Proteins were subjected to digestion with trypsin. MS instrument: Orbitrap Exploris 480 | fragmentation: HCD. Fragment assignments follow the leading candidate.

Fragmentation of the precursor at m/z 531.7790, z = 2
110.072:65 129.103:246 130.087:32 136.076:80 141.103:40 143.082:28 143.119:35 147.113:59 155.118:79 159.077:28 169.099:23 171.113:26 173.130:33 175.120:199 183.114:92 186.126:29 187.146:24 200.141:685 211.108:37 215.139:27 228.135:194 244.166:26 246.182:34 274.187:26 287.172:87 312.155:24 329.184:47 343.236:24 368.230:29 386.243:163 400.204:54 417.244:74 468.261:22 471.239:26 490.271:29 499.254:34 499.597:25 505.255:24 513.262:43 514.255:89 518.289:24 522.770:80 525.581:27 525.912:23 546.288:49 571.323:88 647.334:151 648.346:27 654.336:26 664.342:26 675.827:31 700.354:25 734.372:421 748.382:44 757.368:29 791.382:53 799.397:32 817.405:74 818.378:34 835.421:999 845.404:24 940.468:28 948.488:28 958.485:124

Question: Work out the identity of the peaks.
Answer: [(175.120, "y1"), (187.146, "LT-CO internal"), (200.141, "a2"), (211.108, "b2-NH3"), (215.139, "LT internal"), (228.135, "b2"), (312.155, "b3-NH3"), (329.184, "b3"), (417.244, "y3"), (499.254, "b5-H2O"), (522.770, "p-H2O++"), (546.288, "y4"), (647.334, "y5"), (734.372, "y6"), (817.405, "y7-H2O"), (835.421, "y7")]

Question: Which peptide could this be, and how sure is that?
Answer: NLTSTELER - very strong, 99%

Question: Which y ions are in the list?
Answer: y1, y3, y4, y5, y6 and y7.

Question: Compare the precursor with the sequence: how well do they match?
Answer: Computed m/z 531.7749, giving +7.7 ppm error.

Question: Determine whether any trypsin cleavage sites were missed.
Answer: Missed sites: 0.

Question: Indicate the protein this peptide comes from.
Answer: Six-hairpin glycosidase (DEACI_2447, A0A8S0W3K3), residues 346 to 354.